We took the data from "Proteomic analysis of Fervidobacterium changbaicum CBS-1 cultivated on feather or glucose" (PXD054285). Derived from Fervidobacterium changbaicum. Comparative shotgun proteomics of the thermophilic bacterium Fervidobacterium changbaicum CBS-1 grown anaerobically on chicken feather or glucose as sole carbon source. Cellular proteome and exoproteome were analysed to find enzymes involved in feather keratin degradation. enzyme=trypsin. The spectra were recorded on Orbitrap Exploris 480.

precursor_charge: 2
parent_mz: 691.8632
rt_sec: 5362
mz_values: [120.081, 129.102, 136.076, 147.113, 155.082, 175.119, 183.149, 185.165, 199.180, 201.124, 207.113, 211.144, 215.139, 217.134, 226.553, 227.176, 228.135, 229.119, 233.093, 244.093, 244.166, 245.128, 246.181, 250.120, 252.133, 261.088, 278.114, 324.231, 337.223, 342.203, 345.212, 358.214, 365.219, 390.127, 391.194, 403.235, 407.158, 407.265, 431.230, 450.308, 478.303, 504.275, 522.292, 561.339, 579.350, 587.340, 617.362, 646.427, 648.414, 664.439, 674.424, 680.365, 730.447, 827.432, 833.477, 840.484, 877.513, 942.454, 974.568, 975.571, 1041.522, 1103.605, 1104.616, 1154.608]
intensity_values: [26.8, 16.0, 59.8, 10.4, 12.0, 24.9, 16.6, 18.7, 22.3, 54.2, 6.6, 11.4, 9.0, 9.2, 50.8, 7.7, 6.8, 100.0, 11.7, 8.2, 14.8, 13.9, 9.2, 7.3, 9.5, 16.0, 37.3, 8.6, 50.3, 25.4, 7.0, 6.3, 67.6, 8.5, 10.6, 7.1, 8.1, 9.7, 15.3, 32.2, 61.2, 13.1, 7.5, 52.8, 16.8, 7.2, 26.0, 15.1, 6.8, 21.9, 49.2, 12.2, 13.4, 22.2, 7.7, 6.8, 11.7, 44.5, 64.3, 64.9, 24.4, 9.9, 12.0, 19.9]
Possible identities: {"VQ[Deamidated]LVDFGTFEVK": 0.99}
Chemical formula: C65H99N13O20; Monoisotopic mass: 1381.7129 Da; Precursor mass error: -0.8 ppm; Share of listed intensity explained: 26%; Backbone bonds with an ion: 8 of 11; Organism: Fervidobacterium changbaicum; Stretches of unproven order: V1-Q2, G7-T8, F9-E10
Ion assignments: 120.081 is imm. F, 129.102 is y1-18, 147.113 is y1, 201.124 is a2, 229.119 is b2, 246.181 is y2, 342.203 is b3, 522.292 is y4, 680.365 is y6, 827.432 is y7, 942.454 is y8, 1041.522 is y9, 1154.608 is y10